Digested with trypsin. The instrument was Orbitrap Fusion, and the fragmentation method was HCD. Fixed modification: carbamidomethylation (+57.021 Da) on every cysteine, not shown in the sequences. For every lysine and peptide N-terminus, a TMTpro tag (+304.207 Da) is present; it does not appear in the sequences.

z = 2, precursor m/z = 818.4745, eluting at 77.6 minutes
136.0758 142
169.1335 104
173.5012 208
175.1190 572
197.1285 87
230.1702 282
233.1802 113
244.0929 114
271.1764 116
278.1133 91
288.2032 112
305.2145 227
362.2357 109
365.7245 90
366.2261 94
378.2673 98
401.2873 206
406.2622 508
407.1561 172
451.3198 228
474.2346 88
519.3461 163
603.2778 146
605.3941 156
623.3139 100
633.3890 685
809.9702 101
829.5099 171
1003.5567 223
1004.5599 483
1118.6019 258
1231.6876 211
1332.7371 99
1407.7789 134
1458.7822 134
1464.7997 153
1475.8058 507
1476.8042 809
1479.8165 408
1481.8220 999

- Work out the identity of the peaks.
  175.1190	y1 +R
288.2032	y2 +L
401.2873	y3 +I
1003.5567	y8
406.2622	b1 +T
519.3461	b2 +L
633.3890	b3 +N
829.5099	b5 +PV
271.1764	y2-17
378.2673	a1
605.3941	a3
407.1561	int YNE
474.2346	int NPVY
603.2778	int PVYNE
136.0758	imm. Y
305.2145	tag ion

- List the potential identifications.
  TLNPVYNEILR
Certainty: 99%

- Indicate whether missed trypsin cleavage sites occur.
  None.

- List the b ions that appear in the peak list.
  b1, b2, b3 and b5.

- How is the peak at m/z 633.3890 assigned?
  The identity of the m/z 633.3890 peak is b3: the first 3 residues (TLN), charge 1+.

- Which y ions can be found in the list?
  y1, y2, y3 and y8.